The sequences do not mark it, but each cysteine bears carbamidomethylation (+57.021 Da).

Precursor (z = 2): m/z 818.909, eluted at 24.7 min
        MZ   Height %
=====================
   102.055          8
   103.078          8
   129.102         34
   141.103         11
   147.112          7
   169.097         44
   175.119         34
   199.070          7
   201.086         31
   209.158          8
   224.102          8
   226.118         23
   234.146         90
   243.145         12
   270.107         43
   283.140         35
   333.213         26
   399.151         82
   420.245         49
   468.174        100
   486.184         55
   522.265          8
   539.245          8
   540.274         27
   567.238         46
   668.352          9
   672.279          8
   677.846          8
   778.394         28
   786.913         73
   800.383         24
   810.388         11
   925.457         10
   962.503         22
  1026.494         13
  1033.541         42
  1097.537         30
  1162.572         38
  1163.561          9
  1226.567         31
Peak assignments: y1 (175.119) | y5 (668.352) | y7 (925.457) | y8 (1026.494) | y9 (1097.537) | y10 (1226.567) | y11^2 (677.846) | b2 (169.097) | b3 (283.140) | b5 (540.274) | y8-64 (962.503) | y9-64 (1033.541) | b5-18 (522.265) | a2 (141.103) | precursor-64^2 (786.913) | precursor-17^2 (810.388) | immonium E (102.055)
Best match: (+26)-AANKEATQEAFM(ox)KR 80%; alternatively anything else 20%
Measured neutral mass: 1635.803 Da

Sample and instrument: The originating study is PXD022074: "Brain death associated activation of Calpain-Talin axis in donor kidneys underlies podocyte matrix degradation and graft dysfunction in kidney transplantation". The sample was sourced from Homo sapiens. Recorded for this sample: run type: fraction series; material: kidney cortex biopsy, pooled; fraction: gel slice 15. Enzyme: trypsin. Instrument for these spectra: Q Exactive HF.